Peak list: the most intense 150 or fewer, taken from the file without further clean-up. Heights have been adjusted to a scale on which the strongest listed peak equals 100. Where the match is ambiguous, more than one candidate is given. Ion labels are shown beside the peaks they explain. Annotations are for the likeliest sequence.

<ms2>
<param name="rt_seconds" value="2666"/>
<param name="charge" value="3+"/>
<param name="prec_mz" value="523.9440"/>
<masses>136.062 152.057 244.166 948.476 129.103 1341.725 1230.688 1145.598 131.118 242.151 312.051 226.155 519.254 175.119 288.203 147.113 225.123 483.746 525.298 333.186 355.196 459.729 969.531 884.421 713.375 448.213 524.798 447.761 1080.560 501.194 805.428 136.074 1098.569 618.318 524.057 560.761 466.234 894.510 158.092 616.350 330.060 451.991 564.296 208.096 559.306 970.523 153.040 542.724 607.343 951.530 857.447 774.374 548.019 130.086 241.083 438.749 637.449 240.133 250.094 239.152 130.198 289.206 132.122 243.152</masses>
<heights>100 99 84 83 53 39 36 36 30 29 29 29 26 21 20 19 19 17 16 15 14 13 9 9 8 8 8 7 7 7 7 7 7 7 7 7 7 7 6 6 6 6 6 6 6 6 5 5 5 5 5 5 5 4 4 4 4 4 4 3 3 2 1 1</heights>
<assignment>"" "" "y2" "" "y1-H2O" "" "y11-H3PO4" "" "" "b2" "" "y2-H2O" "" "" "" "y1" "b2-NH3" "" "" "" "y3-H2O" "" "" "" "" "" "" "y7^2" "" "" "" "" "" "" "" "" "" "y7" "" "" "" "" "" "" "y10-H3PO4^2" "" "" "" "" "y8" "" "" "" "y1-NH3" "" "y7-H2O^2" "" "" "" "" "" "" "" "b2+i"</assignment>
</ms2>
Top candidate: LQLS[+79.9663]PGHKQKEPK
Confidence: high
Alternative assignments: n/a
Precursor error: +1.6 ppm; Bond coverage: 5 of 12; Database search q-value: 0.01; Protein: Neutrophil cytosol factor 2 (Ncf2, O70145); Location: 329-341; Neutral mass: 1568.810 Da

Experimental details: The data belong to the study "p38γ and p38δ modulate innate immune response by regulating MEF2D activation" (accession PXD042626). The sample derives from Mus musculus. Peptides were generated by digestion with trypsin. The instrument used was Q Exactive HF.